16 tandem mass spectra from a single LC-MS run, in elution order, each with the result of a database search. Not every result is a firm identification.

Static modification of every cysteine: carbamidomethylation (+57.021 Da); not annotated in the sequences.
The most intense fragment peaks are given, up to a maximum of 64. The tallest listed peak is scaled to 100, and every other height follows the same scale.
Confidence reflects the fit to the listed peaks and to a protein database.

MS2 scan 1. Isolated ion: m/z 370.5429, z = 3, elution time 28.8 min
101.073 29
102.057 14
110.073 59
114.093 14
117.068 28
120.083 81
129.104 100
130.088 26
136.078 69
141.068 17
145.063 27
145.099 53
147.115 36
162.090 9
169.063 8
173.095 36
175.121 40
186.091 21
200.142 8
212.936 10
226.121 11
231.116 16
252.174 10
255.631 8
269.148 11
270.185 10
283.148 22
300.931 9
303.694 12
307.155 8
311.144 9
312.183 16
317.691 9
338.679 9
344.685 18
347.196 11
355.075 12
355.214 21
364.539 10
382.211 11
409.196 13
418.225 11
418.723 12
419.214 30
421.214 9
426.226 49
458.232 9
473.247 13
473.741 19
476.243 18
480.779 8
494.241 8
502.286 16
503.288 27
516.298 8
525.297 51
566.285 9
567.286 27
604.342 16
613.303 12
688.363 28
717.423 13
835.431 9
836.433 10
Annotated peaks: 147.115 is y1 +K, 347.196 is y3 +AE, 476.243 is y4 +E, 613.303 is y5 +H, 307.155 is y5++, 270.185 is b2 +[Formyl]-IK, 317.691 is b5++ +NIH, 382.211 is b6++ +E, 129.104 is y1-H2O, 130.088 is y1-NH3, 458.232 is y4-H2O, 252.174 is b2-H2O, 473.247 is b8-H2O++, 473.741 is b8-NH3++, 114.093 is a1, 364.539 is parent-H2O+++, 494.241 is int. NIHE, 102.057 is Imm-E, 110.073 is Imm-H
Suggested sequence: [Formyl]-IKNIHEAEK (prob. 45%); else IK[Formyl]NIHEAEK (prob. 45%); else another sequence or form (prob. 10%)
These differ only in where the modification sits.

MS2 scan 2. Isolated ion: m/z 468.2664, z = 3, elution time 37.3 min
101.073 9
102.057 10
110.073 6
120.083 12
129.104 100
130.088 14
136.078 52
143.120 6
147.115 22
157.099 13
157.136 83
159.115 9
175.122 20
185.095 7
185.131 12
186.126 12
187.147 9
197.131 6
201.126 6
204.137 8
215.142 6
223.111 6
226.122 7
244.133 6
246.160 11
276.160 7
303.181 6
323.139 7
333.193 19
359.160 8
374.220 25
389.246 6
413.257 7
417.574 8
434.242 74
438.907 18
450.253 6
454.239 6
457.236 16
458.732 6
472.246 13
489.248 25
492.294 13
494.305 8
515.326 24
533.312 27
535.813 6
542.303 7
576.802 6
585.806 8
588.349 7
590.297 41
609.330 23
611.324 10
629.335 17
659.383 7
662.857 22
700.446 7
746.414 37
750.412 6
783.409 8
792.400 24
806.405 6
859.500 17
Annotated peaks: 147.115 is y1 +K, 276.160 is y2 +E, 389.246 is y3 +I, 588.349 is y5 +AQ, 659.383 is y6 +A, 746.414 is y7 +S, 859.500 is y8 +I, 494.305 is y9++ +K, 609.330 is y11++ +DD, 185.131 is b2 +AI, 129.104 is y1-H2O, 130.088 is y1-NH3, 434.242 is b9-H2O++, 157.136 is a2, 359.160 is int. DDK, 472.246 is int. IDDK, 101.073 is Imm-Q, 102.057 is Imm-E
Suggested sequence: AIDDKISAAQIEK selected as M+1 (prob. 99%)

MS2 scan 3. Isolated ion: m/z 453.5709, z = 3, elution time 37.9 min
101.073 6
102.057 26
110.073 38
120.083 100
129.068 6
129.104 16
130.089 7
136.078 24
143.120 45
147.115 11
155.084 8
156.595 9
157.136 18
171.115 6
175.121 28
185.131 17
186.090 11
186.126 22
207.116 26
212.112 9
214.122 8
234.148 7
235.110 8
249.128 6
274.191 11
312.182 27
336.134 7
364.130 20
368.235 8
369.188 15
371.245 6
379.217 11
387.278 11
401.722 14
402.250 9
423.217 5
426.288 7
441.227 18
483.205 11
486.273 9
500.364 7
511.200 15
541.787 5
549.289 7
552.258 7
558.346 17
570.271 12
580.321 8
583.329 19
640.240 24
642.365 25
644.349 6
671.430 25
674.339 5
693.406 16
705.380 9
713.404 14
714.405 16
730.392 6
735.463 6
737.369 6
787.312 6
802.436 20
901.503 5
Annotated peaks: 147.115 is y1 +K, 234.148 is y2 +S, 541.787 is y9++, 129.068 is b2 +AG, 130.089 is y1-NH3, 101.073 is a2, 120.083 is Imm-F, 136.078 is Imm-Y
Suggested sequence: AGFTAERDYLSK selected as M+1 (prob. 40%); else another sequence or form (prob. 60%)

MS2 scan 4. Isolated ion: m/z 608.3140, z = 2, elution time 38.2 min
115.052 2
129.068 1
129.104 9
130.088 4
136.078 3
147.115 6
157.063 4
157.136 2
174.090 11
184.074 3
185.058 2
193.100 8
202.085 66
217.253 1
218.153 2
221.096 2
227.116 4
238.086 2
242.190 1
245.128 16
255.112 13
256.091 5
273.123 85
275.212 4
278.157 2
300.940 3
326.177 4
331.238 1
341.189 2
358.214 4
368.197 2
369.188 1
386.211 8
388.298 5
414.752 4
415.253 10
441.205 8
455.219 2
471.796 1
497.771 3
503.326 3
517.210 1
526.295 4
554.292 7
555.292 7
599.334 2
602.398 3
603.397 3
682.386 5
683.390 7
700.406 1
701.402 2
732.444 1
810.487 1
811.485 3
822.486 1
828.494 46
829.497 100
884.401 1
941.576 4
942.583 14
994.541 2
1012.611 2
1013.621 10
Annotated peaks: 147.115 is y1 +K, 218.153 is y2 +A, 331.238 is y3 +L, 822.486 is y7, 994.541 is y9 +GD, 497.771 is y9++, 221.096 is b2 +GY, 129.104 is y1-H2O, 130.088 is y1-NH3, 193.100 is a2, 136.078 is Imm-Y
Suggested sequence: GYGDFKTDLAK selected as M+1 (prob. 65%); else another sequence or form (prob. 35%)

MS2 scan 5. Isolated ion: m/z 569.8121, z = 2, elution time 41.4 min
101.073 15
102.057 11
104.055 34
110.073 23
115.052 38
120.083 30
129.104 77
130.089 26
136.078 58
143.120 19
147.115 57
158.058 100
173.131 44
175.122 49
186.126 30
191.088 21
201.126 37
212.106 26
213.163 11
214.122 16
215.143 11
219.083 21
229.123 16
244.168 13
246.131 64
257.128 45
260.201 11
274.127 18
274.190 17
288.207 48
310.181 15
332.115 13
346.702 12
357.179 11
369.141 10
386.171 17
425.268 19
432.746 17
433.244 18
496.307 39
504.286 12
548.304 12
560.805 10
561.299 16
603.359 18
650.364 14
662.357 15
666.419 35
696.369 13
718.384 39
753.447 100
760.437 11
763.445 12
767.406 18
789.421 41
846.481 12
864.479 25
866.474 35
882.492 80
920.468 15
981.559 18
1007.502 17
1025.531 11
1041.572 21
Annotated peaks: 175.122 is y1 +R, 288.207 is y2 +I, 425.268 is y3 +H, 496.307 is y4 +A, 666.419 is y6 +GI, 753.447 is y7 +S, 882.492 is y8 +E, 981.559 is y9 +V, 158.058 is b1 +[Carbamyl]-N, 257.128 is b2 +V, 386.171 is b3 +E, 864.479 is y8-H2O, 432.746 is y8-H2O++, 560.805 is parent-H2O++, 561.299 is parent-NH3++, 102.057 is Imm-E, 110.073 is Imm-H, 433.244 is y8-H2O++ M+1
Suggested sequence: [Carbamyl]-NVESGIAHIR (prob. 90%)

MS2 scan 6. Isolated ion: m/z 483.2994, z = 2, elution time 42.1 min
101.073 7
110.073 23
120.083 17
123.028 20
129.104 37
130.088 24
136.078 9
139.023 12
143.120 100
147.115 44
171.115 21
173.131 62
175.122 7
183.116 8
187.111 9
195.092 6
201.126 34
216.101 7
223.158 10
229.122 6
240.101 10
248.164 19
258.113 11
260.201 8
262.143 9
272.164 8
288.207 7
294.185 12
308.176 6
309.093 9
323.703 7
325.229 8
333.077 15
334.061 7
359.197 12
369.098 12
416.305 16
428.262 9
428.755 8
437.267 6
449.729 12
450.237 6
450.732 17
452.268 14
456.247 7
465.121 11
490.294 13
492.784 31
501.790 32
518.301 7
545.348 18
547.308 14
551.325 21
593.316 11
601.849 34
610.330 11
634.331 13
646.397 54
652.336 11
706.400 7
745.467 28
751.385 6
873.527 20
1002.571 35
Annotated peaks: no assignments
Suggested sequence: unassigned

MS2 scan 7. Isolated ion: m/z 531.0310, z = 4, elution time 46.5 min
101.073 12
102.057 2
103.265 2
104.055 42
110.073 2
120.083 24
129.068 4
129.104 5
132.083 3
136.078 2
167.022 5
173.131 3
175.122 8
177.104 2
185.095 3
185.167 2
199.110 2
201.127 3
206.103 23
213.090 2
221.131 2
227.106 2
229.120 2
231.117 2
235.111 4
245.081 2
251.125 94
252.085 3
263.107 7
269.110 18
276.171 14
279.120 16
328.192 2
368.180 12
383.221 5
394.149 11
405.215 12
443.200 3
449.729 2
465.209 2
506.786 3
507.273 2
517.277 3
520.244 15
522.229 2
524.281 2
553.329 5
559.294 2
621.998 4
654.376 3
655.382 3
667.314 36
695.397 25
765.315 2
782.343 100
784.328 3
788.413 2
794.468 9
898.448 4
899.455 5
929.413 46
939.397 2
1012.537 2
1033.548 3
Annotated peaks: no assignments
Suggested sequence: not identified

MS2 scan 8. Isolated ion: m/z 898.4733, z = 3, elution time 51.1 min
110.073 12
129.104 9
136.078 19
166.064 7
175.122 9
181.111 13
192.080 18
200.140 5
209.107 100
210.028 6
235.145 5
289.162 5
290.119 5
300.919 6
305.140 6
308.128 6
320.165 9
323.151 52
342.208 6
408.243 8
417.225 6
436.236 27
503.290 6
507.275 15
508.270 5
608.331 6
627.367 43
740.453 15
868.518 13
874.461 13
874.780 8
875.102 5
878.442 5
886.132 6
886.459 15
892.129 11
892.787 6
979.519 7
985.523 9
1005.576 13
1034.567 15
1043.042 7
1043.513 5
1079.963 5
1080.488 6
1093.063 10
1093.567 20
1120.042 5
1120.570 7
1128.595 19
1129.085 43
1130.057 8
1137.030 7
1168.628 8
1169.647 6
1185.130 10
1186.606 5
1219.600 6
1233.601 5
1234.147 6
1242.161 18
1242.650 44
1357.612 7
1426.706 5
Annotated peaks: 175.122 is y1 +R, 417.225 is y3 +QN, 627.367 is y5 +PI, 740.453 is y6 +L, 868.518 is y7 +Q, 1005.576 is y8 +H, 503.290 is y8++, 1168.628 is y9 +Y, 1093.063 is y18++, 1185.130 is y20++ +IA, 209.107 is b2 +AH, 323.151 is b3 +N, 436.236 is b4 +I, 507.275 is b5 +A, 305.140 is b3-H2O, 1129.085 is b20-H2O++, 181.111 is a2, 408.243 is a4, 892.129 is parent-NH3+++, 342.208 is int. EVL, 110.073 is Imm-H, 136.078 is Imm-Y, 1093.567 is y18++ M+1
Suggested sequence: AHNIATDTTEVLEQYHQLPIQNR selected as M+2 (prob. 90%); else AHNIATDTTEVLEQ[Deamidated]YHQLPIQNR selected as M+1 (prob. 10%)
The 1 Da shift has two readings: isotope or deamidation.

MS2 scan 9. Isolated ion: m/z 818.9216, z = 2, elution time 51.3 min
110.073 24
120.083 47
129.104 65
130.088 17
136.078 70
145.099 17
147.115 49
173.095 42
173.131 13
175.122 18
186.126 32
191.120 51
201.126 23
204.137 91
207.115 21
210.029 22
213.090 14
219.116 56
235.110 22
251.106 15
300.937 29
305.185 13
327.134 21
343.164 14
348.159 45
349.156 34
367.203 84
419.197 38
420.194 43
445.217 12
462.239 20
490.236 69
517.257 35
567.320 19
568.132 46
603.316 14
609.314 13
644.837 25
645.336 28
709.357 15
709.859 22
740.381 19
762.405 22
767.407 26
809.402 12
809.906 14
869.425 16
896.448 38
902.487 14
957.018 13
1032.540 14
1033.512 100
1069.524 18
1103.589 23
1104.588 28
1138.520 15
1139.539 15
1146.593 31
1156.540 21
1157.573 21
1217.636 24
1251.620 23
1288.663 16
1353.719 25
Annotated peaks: 147.115 is y1 +K, 204.137 is y2 +G, 367.203 is y3 +Y, 567.320 is y5 +SI, 767.407 is y7 +AE, 896.448 is y8 +E, 1033.512 is y9 +H, 517.257 is y9++, 1146.593 is y10 +I, 1217.636 is y11 +A, 609.314 is y11++, 1288.663 is y12 +A, 644.837 is y12++, 709.357 is y13++ +E, 219.116 is b2 +AF, 348.159 is b3 +E, 419.197 is b4 +A, 490.236 is b5 +A, 603.316 is b6 +I, 740.381 is b7 +H, 869.425 is b8 +E, 1156.540 is b11 +AES, 129.104 is y1-H2O, 130.088 is y1-NH3, 186.126 is y2-H2O, 1138.520 is b11-H2O, 1251.620 is b12-H2O, 191.120 is a2, 462.239 is a5, 809.402 is parent-H2O++, 809.906 is parent-NH3++, 173.131 is int. SI-CO, 201.126 is int. SI, 110.073 is Imm-H, 120.083 is Imm-F, 136.078 is Imm-Y, 645.336 is y12++ M+1, 709.859 is y13++ M+1
Suggested sequence: AFEAAIHEAESIYGK selected as M+1 (prob. 99%)

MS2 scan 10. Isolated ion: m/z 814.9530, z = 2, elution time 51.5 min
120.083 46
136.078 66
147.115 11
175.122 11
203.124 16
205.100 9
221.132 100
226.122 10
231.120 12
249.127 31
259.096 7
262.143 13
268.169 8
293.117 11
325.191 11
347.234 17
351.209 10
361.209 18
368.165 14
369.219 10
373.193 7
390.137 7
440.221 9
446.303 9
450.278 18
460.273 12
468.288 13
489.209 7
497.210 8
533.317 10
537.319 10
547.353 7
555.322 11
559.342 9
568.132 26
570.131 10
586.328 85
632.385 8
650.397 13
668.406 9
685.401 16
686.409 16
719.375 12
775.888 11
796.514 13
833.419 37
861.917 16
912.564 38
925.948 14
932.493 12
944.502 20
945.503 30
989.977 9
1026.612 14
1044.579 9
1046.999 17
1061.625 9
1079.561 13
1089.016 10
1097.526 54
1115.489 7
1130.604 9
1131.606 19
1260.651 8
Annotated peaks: 147.115 is y1 +K, 912.564 is y9, 1026.612 is y10 +N, 231.120 is b2 +VM, 489.209 is b4 +EE, 203.124 is a2
Suggested sequence: VMEELNPNATIIGVK selected as M+1 (prob. 65%); else another sequence or form (prob. 35%)

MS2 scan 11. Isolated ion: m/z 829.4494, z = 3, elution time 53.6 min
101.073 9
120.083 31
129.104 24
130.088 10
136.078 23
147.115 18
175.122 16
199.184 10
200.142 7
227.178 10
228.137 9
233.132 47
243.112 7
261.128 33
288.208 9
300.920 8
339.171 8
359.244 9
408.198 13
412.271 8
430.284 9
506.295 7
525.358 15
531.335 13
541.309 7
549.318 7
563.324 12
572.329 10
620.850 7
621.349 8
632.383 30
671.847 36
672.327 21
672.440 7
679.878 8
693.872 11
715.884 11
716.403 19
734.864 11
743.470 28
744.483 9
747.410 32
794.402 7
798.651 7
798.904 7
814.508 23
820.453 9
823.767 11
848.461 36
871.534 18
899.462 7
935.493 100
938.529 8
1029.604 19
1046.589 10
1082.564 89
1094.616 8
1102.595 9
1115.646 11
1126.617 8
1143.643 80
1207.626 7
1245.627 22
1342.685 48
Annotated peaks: 175.122 is y1 +R, 288.208 is y2 +L, 359.244 is y3 +A, 430.284 is y4 +A, 531.335 is y5 +T, 632.383 is y6 +T, 747.410 is y7 +D, 848.461 is y8 +T, 935.493 is y9 +S, 1082.564 is y10 +F, 1245.627 is y11 +Y, 1342.685 is y12 +P, 671.847 is y12++, 412.271 is b4, 525.358 is b5 +I, 743.470 is b7 +FA, 814.508 is b8 +A, 871.534 is b9 +G, 1029.604 is b11 +TG, 1143.643 is b12 +N, 572.329 is b12++, 620.850 is b13++ +P, 798.904 is y15-H2O++, 506.295 is b11-H2O++, 1126.617 is b12-NH3, 563.324 is b12-H2O++, 693.872 is b14-NH3++, 1115.646 is a12, 233.132 is int. PY-CO, 261.128 is int. PY, 408.198 is int. PYF, 120.083 is Imm-F, 136.078 is Imm-Y, 621.349 is b13++ M+1
Suggested sequence: GRVVIFAAGTGNPYFSTDTTAALR selected as M+1 (prob. 99%)

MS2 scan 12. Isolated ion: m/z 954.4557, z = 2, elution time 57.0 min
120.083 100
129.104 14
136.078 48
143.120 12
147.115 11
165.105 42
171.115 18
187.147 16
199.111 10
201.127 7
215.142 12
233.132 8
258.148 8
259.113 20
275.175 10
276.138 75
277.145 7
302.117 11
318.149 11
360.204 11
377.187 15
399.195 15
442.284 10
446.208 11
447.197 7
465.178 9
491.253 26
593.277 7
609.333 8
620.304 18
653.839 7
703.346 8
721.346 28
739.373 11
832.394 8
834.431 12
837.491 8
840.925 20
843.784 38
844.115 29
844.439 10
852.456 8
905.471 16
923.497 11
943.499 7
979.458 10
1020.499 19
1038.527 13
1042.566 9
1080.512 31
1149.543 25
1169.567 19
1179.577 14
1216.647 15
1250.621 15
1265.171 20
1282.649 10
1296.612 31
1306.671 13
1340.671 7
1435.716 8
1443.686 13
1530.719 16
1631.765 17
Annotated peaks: 147.115 is y1 +K, 275.175 is y2 +Q, 491.253 is y4 +SE, 620.304 is y5 +E, 721.346 is y6 +T, 834.431 is y7 +L, 905.471 is y8 +A, 1020.499 is y9 +D, 1149.543 is y10 +E, 1296.612 is y11 +F, 1443.686 is y12 +F, 1530.719 is y13 +S, 1631.765 is y14 +T, 276.138 is b2 +FQ, 377.187 is b3 +T, 129.104 is y1-H2O, 258.148 is y2-NH3, 259.113 is b2-NH3, 446.208 is b4-H2O, 447.197 is b4-NH3, 593.277 is b5-H2O, 120.083 is Imm-F
Suggested sequence: FQTSFFEDALTESEQK selected as M+1 (prob. 99%)

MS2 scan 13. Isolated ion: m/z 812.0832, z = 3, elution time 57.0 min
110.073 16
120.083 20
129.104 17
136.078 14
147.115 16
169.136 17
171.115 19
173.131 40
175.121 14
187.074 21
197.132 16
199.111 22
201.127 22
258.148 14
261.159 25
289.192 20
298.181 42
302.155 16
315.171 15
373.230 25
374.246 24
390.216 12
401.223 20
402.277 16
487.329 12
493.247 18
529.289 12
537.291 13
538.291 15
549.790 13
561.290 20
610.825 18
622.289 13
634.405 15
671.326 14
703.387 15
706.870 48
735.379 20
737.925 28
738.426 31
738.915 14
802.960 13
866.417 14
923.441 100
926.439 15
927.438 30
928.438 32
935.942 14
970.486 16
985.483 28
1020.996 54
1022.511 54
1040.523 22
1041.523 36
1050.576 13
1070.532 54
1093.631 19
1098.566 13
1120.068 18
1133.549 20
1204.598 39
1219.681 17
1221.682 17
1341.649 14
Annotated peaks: 147.115 is y1 +K, 622.289 is y6, 735.379 is y7 +L, 866.417 is y8 +M, 923.441 is y9 +G, 1022.511 is y10 +V, 985.483 is b9, 493.247 is b9++, 1098.566 is b10 +I, 549.790 is b10++, 706.870 is b13++ +SNL, 129.104 is y1-H2O, 201.127 is y2-NH3, 302.155 is int. GML, 315.171 is int. ISN, 136.078 is Imm-Y
Suggested sequence: ALGREENSQISNLVGMLD[Dehydrated]GYSAK (prob. 25%); else ALGREENSQISNLVGMLDGYS[Dehydrated]AK (prob. 15%); else another sequence or form (prob. 60%)
These differ only in where the modification sits.

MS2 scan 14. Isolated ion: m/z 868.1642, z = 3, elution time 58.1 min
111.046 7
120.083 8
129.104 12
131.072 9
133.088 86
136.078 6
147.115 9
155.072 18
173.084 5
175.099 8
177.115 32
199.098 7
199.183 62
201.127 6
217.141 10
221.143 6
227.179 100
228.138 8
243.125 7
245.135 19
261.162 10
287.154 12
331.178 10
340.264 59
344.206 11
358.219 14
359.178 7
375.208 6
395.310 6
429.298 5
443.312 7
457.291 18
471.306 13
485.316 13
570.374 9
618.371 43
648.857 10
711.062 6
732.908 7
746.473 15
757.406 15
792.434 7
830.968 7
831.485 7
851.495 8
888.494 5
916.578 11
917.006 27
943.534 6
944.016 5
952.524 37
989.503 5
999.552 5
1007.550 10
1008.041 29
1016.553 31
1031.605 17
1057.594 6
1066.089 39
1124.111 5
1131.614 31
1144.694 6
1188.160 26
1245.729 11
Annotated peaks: 147.115 is y1 +K, 261.162 is y4++ +FLN, 618.371 is y5 +P, 746.473 is y6 +K, 916.578 is y8 +AV, 1031.605 is y9 +D, 1144.694 is y10 +I, 1245.729 is y11 +T, 888.494 is y16++, 917.006 is y17++ +G, 952.524 is y18++ +A, 1016.553 is y19++ +Q, 1066.089 is y20++ +V, 1131.614 is y21++ +M, 1188.160 is y22++ +L, 792.434 is y22+++, 227.179 is b2 +IL, 340.264 is b3 +L, 471.306 is b4 +M, 570.374 is b5 +V, 129.104 is y1-H2O, 944.016 is y18-NH3++, 1007.550 is y19-H2O++, 1008.041 is y19-NH3++, 199.183 is a2, 443.312 is a4, 217.141 is int. LM-CO, 228.138 is int. VQ, 245.135 is int. LM, 344.206 is int. LMV, 358.219 is int. LLM, 359.178 is int. MVQ, 375.208 is int. FLN, 457.291 is int. LLMV, 120.083 is Imm-F
Suggested sequence: ILLMVQAGDATDKTIDAVKPFLNK selected as M+1 (prob. 99%)

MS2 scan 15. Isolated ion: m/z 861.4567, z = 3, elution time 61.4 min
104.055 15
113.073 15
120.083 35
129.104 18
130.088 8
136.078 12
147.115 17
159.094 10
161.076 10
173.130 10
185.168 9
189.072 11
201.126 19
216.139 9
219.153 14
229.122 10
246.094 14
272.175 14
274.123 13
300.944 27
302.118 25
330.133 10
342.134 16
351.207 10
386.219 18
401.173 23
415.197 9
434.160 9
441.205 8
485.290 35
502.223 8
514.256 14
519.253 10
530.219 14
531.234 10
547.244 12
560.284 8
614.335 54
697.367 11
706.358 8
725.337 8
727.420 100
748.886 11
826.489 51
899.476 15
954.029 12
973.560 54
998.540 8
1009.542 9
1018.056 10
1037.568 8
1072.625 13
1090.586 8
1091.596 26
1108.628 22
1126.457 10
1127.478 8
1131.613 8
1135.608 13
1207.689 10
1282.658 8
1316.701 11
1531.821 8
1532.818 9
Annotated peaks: 272.175 is y2 +PR, 386.219 is y3 +N, 485.290 is y4 +V, 614.335 is y5 +E, 727.420 is y6 +I, 826.489 is y7 +V, 973.560 is y8 +F, 1072.625 is y9 +V, 1316.701 is y11 +DE, 1531.821 is y13 +SK, 954.029 is y16++ +YVI, 1018.056 is y17++ +Q, 189.072 is b2 +GM, 434.160 is b4 +MN, 547.244 is b5 +I, 1009.542 is y17-NH3++, 530.219 is b5-NH3, 161.076 is a2, 173.130 is int. IS-CO, 201.126 is int. IS, 216.139 is int. SK, 229.122 is int. EV, 246.094 is int. MN, 104.055 is Imm-M, 120.083 is Imm-F, 136.078 is Imm-Y, 1532.818 is y13 M+1
Suggested sequence: GMMNIQYVISKDEVFVIEVNPR selected as M+1 (prob. 99%)

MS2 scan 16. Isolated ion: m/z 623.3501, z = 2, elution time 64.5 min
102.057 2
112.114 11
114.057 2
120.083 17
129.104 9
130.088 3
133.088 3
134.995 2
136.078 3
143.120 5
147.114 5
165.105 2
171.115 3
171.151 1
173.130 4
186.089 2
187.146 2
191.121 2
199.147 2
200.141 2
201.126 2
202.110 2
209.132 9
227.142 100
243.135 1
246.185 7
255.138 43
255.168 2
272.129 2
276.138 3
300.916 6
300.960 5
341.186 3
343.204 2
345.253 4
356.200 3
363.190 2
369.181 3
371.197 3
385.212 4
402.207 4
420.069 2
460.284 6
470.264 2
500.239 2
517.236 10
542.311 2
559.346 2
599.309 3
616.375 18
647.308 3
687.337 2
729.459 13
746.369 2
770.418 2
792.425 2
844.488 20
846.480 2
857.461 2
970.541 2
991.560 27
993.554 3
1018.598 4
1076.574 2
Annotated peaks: 147.114 is y1 +K, 246.185 is y2 +V, 345.253 is y3 +V, 460.284 is y4 +D, 559.346 is y5 +V, 616.375 is y6 +G, 729.459 is y7 +L, 844.488 is y8 +D, 991.560 is y9 +F, 255.138 is b2 +[Delta:H(2)C(2)]-DL, 402.207 is b3 +F, 517.236 is b4 +D, 687.337 is b6 +LG, 129.104 is y1-H2O, 130.088 is y1-NH3, 114.057 is a1, 227.142 is a2, 143.120 is int. LG-CO, 171.115 is int. LG, 171.151 is int. VV-CO, 199.147 is int. VV, 272.129 is int. GVD, 371.197 is int. GVDV, 385.212 is int. DLGV, 120.083 is Imm-F
Suggested sequence: [Delta:H(2)C(2)]-DLFDLGVDVVK (prob. 85%); else another sequence or form (prob. 15%)

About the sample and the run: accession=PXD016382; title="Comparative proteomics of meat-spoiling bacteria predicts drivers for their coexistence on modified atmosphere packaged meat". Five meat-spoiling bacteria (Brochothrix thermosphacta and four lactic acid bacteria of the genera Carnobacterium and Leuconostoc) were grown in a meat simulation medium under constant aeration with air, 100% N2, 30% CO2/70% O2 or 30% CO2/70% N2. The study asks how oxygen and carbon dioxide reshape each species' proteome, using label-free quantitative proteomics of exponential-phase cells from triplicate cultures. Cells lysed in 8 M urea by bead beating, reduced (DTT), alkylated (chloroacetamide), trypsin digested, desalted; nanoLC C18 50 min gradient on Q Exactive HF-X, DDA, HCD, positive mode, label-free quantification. The sample: material: bacterial cells; medium: meat simulation medium; time: exponential growth phase. The proteins had been digested by trypsin. The spectra come from Q Exactive HF-X, and fragmentation was by HCD.